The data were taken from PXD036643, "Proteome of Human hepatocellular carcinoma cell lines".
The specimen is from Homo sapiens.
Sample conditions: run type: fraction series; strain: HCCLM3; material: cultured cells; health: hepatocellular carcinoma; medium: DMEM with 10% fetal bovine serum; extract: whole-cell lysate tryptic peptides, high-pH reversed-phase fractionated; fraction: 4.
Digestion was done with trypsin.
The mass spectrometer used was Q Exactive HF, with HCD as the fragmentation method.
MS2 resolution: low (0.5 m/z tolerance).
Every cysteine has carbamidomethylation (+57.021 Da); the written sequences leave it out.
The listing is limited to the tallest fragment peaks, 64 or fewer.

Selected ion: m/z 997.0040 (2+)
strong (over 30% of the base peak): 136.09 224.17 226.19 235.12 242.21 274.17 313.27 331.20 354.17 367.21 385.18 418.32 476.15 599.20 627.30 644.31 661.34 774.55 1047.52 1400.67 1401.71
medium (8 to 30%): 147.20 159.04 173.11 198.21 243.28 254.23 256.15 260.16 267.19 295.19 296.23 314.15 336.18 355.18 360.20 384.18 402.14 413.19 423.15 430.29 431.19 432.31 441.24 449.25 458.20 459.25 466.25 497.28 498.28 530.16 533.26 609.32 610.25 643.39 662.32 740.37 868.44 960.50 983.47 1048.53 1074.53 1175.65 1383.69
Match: GTTAYVPQQSWIQN(deam)GTIK (98%)
Mods: deamidation on N14 | Share of listed intensity explained: 39% | Backbone bonds with an ion: 10 of 17 | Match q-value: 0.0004 | Species: Homo sapiens | Order not shown by the fragments: G1-A4, Y5-V6, P7-Q8, G15-I17
Matched peaks: {"y1+": 147.20, "y4+": 418.32, "y5+": 533.26, "y6+": 661.34, "y7+": 774.55, "y8+": 960.50, "y9+": 1047.52, "y10+": 1175.65, "y12+": 1400.67, "b4+": 331.20, "y2-H2O+": 242.21, "y6-NH3+": 644.31, "y12-NH3+": 1383.69, "b5-H2O+": 476.15, "a5+": 466.25, "b3+ or y2+": 260.16, "y6-H2O+ or y11-H2O++": 643.39, "Y immonium": 136.09, "y9+ 13C": 1048.53, "y12+ 13C": 1401.71}